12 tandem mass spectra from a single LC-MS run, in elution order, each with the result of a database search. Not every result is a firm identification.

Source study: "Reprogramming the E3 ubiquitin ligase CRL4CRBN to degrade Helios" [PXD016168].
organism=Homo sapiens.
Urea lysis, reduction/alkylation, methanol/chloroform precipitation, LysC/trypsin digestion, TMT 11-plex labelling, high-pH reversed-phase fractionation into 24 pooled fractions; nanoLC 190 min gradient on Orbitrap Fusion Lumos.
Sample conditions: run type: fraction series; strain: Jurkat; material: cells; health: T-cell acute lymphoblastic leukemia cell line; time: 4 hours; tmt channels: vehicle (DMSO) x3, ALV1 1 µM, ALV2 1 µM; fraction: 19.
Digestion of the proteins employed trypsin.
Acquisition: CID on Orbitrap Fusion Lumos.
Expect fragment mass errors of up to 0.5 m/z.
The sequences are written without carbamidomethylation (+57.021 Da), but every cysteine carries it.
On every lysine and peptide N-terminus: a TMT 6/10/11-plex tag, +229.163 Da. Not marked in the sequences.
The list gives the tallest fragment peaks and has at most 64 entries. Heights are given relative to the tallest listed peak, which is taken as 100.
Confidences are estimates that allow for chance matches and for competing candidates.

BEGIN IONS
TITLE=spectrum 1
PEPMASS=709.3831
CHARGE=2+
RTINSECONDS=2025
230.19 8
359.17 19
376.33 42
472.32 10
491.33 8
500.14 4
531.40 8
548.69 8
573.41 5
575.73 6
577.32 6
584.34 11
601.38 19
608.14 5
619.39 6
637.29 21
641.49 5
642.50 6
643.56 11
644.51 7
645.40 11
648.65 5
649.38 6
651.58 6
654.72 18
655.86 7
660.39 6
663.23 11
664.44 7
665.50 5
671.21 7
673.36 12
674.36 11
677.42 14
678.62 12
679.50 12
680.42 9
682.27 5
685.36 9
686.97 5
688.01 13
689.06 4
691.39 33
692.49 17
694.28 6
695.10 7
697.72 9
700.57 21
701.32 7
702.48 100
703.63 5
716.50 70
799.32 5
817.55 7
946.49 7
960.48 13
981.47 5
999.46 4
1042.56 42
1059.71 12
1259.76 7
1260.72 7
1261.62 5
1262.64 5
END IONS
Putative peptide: EIEDPNDK (prob. 99%)
Precursor mass error: +1.0 ppm | Source protein: Calmegin (CLGN, O14967) | Residues: 266-273 | Taxon: Homo sapiens | Precursor neutral mass: 1416.752 Da
Ion assignments: 359.17 (b1), 376.33 (y1), 472.32 (b2), 491.33 (y2), 573.41 (a3), 584.34 (b3-NH3), 601.38 (b3), 685.36 (y4-NH3), 700.57 (parent-H2O++), 702.48 (y4), 703.63 (y4 iso1), 716.50 (b4), 817.55 (y5), 946.49 (y6), 1042.56 (b7), 1059.71 (y7)

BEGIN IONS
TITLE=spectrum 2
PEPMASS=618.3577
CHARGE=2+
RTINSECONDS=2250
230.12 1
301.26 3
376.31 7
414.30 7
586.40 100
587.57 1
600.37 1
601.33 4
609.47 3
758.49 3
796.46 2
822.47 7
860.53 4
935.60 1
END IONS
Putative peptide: ALPSM(ox)DK (prob. 99%)
Precursor mass error: +0.9 ppm | Source protein: Synergin gamma (SYNRG, Q9UMZ2) | Residues: 507-513 | Taxon: Homo sapiens | Precursor neutral mass: 1234.701 Da
Ion assignments: 301.26 (b1), 376.31 (y1), 414.30 (b2), 609.47 (parent-H2O++), 822.47 (y5), 860.53 (b6)

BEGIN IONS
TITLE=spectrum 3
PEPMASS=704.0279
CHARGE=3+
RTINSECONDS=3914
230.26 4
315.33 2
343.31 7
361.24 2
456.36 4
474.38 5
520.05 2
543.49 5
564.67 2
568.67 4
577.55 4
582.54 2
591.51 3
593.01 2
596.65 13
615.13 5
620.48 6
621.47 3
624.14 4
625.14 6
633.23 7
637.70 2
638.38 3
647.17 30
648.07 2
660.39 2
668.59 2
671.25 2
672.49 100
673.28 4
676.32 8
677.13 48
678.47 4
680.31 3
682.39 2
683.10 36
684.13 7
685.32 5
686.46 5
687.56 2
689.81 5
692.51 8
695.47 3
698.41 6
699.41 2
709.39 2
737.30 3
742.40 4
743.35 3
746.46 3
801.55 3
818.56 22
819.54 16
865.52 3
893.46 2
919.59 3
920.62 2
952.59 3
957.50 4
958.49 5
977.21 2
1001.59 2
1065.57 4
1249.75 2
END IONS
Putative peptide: YSM(ox)DNTPHTPTPFK (prob. 90%)
Precursor mass error: +0.6 ppm | Source protein: Myb-related protein B (MYBL2, P10244) | Residues: 510-523 | Taxon: Homo sapiens | Precursor neutral mass: 2109.062 Da
Ion assignments: 577.55 (y8++), 596.65 (b8++), 620.48 (y3), 621.47 (y3 iso1), 647.17 (b9++), 676.32 (y10-H2O++ or y10-NH3++), 695.47 (b10++), 742.40 (b4), 743.35 (b4 iso1), 801.55 (y5-NH3), 818.56 (y5), 919.59 (y6), 920.62 (y6 iso1), 957.50 (b6)

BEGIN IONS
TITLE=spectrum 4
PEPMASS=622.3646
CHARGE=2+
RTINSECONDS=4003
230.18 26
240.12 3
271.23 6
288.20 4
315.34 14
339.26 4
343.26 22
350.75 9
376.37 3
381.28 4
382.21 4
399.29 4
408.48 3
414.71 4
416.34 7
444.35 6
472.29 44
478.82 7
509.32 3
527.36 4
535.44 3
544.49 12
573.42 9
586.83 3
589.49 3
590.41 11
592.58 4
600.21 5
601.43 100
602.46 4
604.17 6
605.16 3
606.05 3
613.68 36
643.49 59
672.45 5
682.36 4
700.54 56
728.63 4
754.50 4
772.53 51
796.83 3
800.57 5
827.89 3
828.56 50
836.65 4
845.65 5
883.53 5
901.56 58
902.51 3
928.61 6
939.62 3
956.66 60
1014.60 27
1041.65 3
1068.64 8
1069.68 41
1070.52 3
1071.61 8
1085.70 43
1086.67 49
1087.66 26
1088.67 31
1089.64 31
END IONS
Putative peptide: LEEVQQLR (prob. 99%)
Precursor mass error: +0.9 ppm | Source protein: Centrosomal protein of 85 kDa (CEP85, Q6P2H3) | Residues: 730-737 | Taxon: Homo sapiens | Precursor neutral mass: 1242.715 Da
Ion assignments: 271.23 (y2-NH3), 288.20 (y2), 315.34 (a1), 343.26 (b1), 399.29 (y3-NH3), 416.34 (y3), 444.35 (a2), 472.29 (b2), 527.36 (y4-NH3), 544.49 (y4), 573.42 (a3), 601.43 (b3), 602.46 (b3 iso1), 613.68 (parent-H2O++), 643.49 (y5), 700.54 (b4), 754.50 (y6-H2O), 772.53 (y6), 800.57 (a5), 828.56 (b5), 883.53 (y7-H2O), 901.56 (y7), 902.51 (y7 iso1), 928.61 (a6), 939.62 (b6-NH3), 956.66 (b6), 1069.68 (b7), 1070.52 (b7 iso1)

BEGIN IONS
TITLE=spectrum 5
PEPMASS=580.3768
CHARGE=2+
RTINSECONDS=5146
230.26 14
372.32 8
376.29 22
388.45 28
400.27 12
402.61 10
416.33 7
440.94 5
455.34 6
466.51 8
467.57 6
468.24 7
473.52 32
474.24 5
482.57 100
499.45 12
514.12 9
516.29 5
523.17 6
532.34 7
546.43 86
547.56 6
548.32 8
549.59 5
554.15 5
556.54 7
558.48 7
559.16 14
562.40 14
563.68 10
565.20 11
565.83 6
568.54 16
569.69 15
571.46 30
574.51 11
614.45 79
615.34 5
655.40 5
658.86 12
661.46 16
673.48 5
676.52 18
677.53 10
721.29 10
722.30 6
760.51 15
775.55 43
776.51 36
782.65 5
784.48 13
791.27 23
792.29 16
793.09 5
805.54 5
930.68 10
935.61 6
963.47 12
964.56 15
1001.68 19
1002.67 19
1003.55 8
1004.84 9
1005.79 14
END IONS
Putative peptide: LGVDIGK (prob. 60%); else LGVIGDK (prob. 20%); else other (prob. 20%)
More than one peptide fits the precursor and some of the fragments.
Precursor neutral mass: 1158.739 Da
Ion assignments, assuming the first: 372.32 (a2), 376.29 (y1), 400.27 (b2), 416.33 (y2-NH3), 499.45 (b3), 546.43 (y3), 547.56 (y3 iso1), 571.46 (parent-H2O++), 614.45 (b4), 615.34 (b4 iso1), 661.46 (y4), 760.51 (y5), 784.48 (b6)

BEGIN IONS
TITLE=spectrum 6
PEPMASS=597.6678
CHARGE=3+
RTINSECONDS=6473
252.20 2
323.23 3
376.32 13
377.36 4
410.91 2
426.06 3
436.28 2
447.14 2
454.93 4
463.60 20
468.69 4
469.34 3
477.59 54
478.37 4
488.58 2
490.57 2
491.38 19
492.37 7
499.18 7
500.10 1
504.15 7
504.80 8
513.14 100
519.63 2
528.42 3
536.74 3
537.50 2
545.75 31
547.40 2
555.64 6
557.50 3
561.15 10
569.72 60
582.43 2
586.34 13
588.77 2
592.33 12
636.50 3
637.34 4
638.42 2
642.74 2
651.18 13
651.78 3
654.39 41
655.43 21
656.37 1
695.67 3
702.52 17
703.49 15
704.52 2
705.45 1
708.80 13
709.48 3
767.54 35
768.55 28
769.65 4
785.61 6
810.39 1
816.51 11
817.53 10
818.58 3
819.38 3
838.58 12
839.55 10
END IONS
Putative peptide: MILDNHALYDK (prob. 99%)
Precursor mass error: +0.7 ppm | Source protein: DNA nucleotidylexotransferase (DNTT, P04053) | Residues: 469-479 | Taxon: Homo sapiens | Precursor neutral mass: 1789.982 Da
Ion assignments: 376.32 (y1), 377.36 (y1 iso1), 477.59 (b6++), 488.58 (y6++), 491.38 (y2), 492.37 (y2 iso1), 513.14 (b7++), 545.75 (y7++), 569.72 (b8++), 636.50 (y3-H2O), 651.18 (b9++), 654.39 (y3), 655.43 (y3 iso1), 702.52 (b4), 708.80 (b10++), 767.54 (y4), 816.51 (b5), 838.58 (y5)

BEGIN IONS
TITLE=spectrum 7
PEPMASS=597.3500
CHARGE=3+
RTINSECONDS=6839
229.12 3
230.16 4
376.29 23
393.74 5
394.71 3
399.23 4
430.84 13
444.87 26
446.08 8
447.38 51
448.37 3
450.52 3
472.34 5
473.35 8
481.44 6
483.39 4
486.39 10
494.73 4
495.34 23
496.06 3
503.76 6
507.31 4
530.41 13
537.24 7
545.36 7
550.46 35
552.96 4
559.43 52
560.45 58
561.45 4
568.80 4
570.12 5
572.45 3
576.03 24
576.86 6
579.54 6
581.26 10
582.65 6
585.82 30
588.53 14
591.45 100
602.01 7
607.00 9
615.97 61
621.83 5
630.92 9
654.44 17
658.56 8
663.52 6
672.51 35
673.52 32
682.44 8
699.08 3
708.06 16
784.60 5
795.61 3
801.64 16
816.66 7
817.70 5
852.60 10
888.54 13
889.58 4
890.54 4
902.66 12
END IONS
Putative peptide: YNFPHTQLLAK (prob. 99%)
Precursor mass error: -0.6 ppm | Source protein: tRNA (cytosine(38)-C(5))-methyltransferase (TRDMT1, O14717) | Residues: 45-55 | Taxon: Homo sapiens | Precursor neutral mass: 1789.028 Da
Ion assignments: 376.29 (y1), 444.87 (b5++), 447.38 (y2), 448.37 (y2 iso1), 486.39 (b6-H2O++), 495.34 (b6++), 507.31 (b2), 550.46 (b7-H2O++), 559.43 (b7++), 560.45 (y3), 561.45 (y3 iso1), 591.45 (parent-H2O+++), 607.00 (b8-H2O++), 615.97 (b8++), 654.44 (b3), 672.51 (b9++), 673.52 (y4), 708.06 (b10++), 784.60 (y5-NH3), 801.64 (y5), 888.54 (b5), 889.58 (b5 iso1), 902.66 (y6)

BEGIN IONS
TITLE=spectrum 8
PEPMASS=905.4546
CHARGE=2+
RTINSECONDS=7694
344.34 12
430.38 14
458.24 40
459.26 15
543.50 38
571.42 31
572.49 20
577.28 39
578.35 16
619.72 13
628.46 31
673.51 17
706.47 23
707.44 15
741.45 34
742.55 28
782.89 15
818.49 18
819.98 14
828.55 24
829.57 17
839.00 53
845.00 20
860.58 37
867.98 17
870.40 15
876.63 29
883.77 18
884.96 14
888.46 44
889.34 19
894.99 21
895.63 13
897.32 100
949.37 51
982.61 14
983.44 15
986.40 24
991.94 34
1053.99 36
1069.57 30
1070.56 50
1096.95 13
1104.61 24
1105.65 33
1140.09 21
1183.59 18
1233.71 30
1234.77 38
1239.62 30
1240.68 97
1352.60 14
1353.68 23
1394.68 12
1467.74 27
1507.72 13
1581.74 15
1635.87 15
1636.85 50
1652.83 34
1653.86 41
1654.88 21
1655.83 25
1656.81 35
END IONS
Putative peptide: NNIGLSFEECIER (prob. 99%)
Precursor mass error: +0.9 ppm | Source protein: Zinc finger protein 407 (ZNF407, Q9C0G0) | Residues: 765-777 | Taxon: Homo sapiens | Precursor neutral mass: 1808.895 Da
Ion assignments: 344.34 (b1), 430.38 (a2), 458.24 (b2), 459.26 (b2 iso1), 543.50 (a3), 571.42 (b3), 577.28 (y4), 578.35 (y4 iso1), 628.46 (b4), 706.47 (y5), 741.45 (b5), 828.55 (b6), 897.32 (parent-NH3++), 982.61 (y7), 1069.57 (y8), 1104.61 (b8), 1233.71 (b9), 1239.62 (y10), 1352.60 (y11), 1635.87 (b12)

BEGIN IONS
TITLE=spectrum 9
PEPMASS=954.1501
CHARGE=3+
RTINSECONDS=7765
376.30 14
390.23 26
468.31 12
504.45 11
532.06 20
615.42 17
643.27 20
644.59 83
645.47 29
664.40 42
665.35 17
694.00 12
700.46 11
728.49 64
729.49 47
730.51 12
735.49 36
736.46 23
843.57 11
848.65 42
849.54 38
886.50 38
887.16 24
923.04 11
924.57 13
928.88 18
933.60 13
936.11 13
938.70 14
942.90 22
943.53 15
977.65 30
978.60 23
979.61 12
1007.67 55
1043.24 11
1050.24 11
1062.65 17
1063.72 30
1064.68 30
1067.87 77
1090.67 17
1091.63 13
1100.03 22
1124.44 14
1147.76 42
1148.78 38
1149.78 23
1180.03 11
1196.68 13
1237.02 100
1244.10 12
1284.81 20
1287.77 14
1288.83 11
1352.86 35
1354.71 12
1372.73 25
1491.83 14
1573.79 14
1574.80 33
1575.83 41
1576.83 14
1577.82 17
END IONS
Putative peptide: CPQLPGGGAQMYSHGIELACQK (prob. 99%)
Precursor mass error: +1.7 ppm | Source protein: Hsp90 co-chaperone Cdc37-like 1 (CDC37L1, Q7L3B6) | Residues: 35-56 | Taxon: Homo sapiens | Precursor neutral mass: 2859.428 Da
Ion assignments: 376.30 (y1), 390.23 (b1), 504.45 (y2), 615.42 (b3), 664.40 (y3), 665.35 (y3 iso1), 700.46 (a4), 728.49 (b4), 735.49 (y4), 848.65 (y5), 942.90 (b16++), 977.65 (y6), 1063.72 (b18++), 1090.67 (y7), 1091.63 (y7 iso1), 1147.76 (y8), 1148.78 (y8 iso1), 1284.81 (y9)

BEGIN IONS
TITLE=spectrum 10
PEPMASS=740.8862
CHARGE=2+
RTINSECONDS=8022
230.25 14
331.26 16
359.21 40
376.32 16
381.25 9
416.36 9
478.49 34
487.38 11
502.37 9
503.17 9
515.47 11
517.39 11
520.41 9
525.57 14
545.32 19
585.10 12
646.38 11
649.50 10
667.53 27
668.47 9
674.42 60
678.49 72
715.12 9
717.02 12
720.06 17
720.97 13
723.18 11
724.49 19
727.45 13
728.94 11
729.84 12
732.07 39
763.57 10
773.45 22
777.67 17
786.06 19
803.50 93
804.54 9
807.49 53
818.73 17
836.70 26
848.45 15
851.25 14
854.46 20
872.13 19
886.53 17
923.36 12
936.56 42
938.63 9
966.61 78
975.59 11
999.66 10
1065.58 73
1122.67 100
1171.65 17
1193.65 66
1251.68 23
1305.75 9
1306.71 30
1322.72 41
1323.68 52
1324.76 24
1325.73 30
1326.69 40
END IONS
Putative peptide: EWEEYVQIR (prob. 99%)
Precursor mass error: +1.2 ppm | Source protein: Actin-histidine N-methyltransferase (SETD3, Q86TU7) | Residues: 46-54 | Taxon: Homo sapiens | Precursor neutral mass: 1479.758 Da
Ion assignments: 331.26 (a1), 359.21 (b1), 416.36 (y3), 515.47 (y4), 517.39 (a2), 545.32 (b2), 646.38 (a3), 674.42 (b3), 678.49 (y5), 732.07 (parent-H2O++), 803.50 (b4), 804.54 (b4 iso1), 807.49 (y6), 936.56 (y7), 966.61 (b5), 1065.58 (b6), 1122.67 (y8), 1193.65 (b7), 1306.71 (b8)

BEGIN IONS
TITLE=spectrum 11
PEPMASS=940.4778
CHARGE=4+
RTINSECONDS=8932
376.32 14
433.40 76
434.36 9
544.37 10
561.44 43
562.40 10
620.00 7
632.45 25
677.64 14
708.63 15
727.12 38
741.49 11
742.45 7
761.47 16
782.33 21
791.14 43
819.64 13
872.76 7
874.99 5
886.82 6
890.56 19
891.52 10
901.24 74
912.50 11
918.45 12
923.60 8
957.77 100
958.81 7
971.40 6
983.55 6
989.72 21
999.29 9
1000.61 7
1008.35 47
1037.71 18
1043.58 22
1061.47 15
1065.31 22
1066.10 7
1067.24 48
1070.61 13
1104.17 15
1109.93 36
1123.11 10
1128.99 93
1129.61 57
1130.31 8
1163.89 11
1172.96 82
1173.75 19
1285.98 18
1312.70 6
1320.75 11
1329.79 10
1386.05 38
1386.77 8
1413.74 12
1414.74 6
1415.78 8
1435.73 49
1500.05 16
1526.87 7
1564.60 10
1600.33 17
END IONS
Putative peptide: SSSHLPANSQDVQGYITNQSPESIVEEAQGK (prob. 99%)
Precursor mass error: +0.5 ppm | Source protein: Ankyrin repeat domain-containing protein 17 (ANKRD17, O75179) | Residues: 784-814 | Taxon: Homo sapiens | Precursor neutral mass: 3757.882 Da
Ion assignments: 376.32 (y1), 433.40 (y2), 434.36 (y2 iso1), 544.37 (y3-NH3), 561.44 (y3), 562.40 (y3 iso1), 620.00 (b10++), 632.45 (y4), 677.64 (b11++), 708.63 (y11++), 727.12 (b12++), 741.49 (b5), 742.45 (b5 iso1), 761.47 (y5), 791.14 (b13++), 819.64 (b14++), 890.56 (y6), 901.24 (b15++), 923.60 (y15++), 957.77 (b16++), 989.72 (y7), 999.29 (b17-H2O++), 1008.35 (b17++), 1061.47 (y17++), 1065.31 (b18++), 1128.99 (b19++), 1163.89 (b20-H2O++), 1172.96 (b20++), 1285.98 (b22++), 1386.05 (b24++), 1415.78 (y11), 1500.05 (b26++), 1564.60 (b27++)

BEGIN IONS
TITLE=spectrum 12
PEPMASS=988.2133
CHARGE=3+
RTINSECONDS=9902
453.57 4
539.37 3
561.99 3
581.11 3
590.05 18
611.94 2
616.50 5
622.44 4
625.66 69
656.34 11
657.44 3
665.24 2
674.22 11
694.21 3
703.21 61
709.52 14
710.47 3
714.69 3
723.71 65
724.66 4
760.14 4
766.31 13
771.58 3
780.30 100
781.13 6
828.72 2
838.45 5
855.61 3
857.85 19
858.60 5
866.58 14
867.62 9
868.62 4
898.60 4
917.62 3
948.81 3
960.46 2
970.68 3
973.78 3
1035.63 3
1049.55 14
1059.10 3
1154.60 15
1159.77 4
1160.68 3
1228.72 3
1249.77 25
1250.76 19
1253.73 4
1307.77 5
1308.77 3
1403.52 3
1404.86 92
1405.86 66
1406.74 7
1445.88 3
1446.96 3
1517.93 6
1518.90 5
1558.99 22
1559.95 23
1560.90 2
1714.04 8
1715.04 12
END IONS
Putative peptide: AALHSPVSEGAPVIPPSSGLPLPTPDAR (prob. 90%)
Precursor mass error: +1.8 ppm | Source protein: Sphingosine kinase 2 (SPHK2, Q9NRA0) | Residues: 480-507 | Taxon: Homo sapiens | Precursor neutral mass: 2961.618 Da
Ion assignments: 590.05 (b10++), 622.44 (b4), 625.66 (b11++), 656.34 (y6), 657.44 (y6 iso1), 674.22 (b12++), 703.21 (y14++), 709.52 (b5), 710.47 (b5 iso1), 723.71 (b13++), 780.30 (b14++), 828.72 (b15++), 857.85 (y17++), 866.58 (y8), 867.62 (y8 iso1), 1049.55 (b20++), 1154.60 (b22++), 1249.77 (b11), 1250.76 (b11 iso1), 1307.77 (y13), 1308.77 (y13 iso1), 1404.86 (y14), 1405.86 (y14 iso1), 1445.88 (b13), 1517.93 (y15), 1518.90 (y15 iso1), 1558.99 (b14), 1559.95 (b14 iso1), 1714.04 (y17)